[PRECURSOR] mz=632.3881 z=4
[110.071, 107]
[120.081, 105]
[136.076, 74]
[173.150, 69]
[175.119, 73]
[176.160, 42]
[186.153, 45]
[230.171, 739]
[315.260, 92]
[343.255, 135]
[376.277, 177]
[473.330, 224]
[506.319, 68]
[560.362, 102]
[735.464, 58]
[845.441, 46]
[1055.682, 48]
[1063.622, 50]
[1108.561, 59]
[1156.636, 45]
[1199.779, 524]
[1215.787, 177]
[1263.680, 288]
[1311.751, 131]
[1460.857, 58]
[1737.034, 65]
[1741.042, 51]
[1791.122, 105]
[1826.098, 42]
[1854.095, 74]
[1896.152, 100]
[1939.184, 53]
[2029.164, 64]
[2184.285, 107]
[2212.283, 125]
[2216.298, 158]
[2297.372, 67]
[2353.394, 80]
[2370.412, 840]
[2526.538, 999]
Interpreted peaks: 2526.538 (p) | 230.171 (intact tag) | 473.330 (y2) | 1215.787 (y7) | 376.277 (y1) | 343.255 (b1) | 1311.751 (b6) | 2184.285 (y12) | 120.081 (Imm-F) | 560.362 (y3) | 315.260 (a1) | 136.076 (Imm-Y) | 1854.095 (b9) | 506.319 (b2) | 1826.098 (a9)
Matches:
1. [+229.1629]-IYWFK[+229.1629]DGK[+229.1629]QISPK[+229.1629] - confident, 99%
Modified residues: a TMT 6/10/11-plex tag on the N-terminus, a TMT 6/10/11-plex tag on K5, a TMT 6/10/11-plex tag on K8 and a TMT 6/10/11-plex tag on K13; Chemical formula: C110[13C]16H196N22[15N]4O27; Bond coverage: 7 of 12; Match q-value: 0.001; Source protein: Palladin (PALLD, Q8WX93); Taxon: Homo sapiens; Order not fixed by the main ion series: W3-D6, G7-Q9

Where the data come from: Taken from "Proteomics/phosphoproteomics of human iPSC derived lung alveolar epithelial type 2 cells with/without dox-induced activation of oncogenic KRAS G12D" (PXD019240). This one is from Homo sapiens. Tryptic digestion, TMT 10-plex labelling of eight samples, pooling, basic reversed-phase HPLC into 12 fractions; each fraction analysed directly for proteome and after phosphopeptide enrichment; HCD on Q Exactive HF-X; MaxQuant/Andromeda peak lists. Sample conditions: strain: iPSC line with NKX2-1 GFP and SFTPC tdTomato reporters; material: iPSC-derived alveolar epithelial type 2 cells; genotype: doxycycline-inducible KRAS G12D in AAVS1; extract: whole proteome; tmt mix: doxycycline vs vehicle. enzyme=trypsin. Source instrument: Q Exactive HF-X. Processing: isotope clusters collapsed and converted to charge 1; other peaks left as measured.